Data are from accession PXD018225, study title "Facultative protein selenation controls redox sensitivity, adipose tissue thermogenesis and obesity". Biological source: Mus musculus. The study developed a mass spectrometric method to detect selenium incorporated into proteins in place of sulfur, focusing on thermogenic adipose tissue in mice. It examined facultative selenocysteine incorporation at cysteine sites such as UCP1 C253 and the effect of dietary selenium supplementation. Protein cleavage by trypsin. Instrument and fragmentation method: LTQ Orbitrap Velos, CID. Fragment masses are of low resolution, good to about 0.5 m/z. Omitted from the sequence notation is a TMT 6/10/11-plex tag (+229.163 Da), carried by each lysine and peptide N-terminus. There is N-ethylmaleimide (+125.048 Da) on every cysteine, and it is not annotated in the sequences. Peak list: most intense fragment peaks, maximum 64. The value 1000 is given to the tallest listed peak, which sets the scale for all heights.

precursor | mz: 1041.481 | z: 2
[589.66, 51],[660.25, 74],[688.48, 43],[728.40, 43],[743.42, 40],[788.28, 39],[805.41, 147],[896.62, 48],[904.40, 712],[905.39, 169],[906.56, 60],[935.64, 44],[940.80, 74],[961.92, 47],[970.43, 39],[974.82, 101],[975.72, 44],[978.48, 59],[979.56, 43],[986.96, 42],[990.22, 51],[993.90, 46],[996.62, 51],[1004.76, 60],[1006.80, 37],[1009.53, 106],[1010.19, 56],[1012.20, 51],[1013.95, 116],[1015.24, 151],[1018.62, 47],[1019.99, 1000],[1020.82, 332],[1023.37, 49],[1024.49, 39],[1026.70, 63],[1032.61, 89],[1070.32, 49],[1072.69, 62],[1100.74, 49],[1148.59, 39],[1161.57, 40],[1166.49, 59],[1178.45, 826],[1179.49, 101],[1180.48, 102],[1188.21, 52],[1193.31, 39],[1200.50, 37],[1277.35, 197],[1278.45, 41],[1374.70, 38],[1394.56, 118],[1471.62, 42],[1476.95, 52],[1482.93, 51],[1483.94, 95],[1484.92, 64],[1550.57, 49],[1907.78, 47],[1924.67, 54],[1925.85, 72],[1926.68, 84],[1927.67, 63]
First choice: GNMGVCFDVPTSESER
Probability: 0.99
Also possible: none
Modifications: only the fixed ones
Formula: C84[13C]4H137N22[15N]O31S2
Calculated mass: 2080.9397 Da
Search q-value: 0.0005
Protein match: ATP-dependent RNA helicase DDX50 (Ddx50, Q99MJ9)
Protein positions: 625-640
Measured neutral mass: 2080.947 Da
Residues whose order the peaks leave open: G1-M3, G4-V5, F7-D8, T11-E15
Matched peaks:
b8+: 1178.45
y8+: 904.40
y8+ iso1: 905.39
y7+: 805.41
y11+: 1394.56
b8+ iso1: 1179.49
precursor-H2O++: 1032.61
a5+: 660.25
y10+: 1166.49
y13+: 1550.57
b15+: 1907.78
b5+: 688.48
b8-NH3+: 1161.57
y10-H2O+: 1148.59
y7-NH3+: 788.28
b10+: 1374.70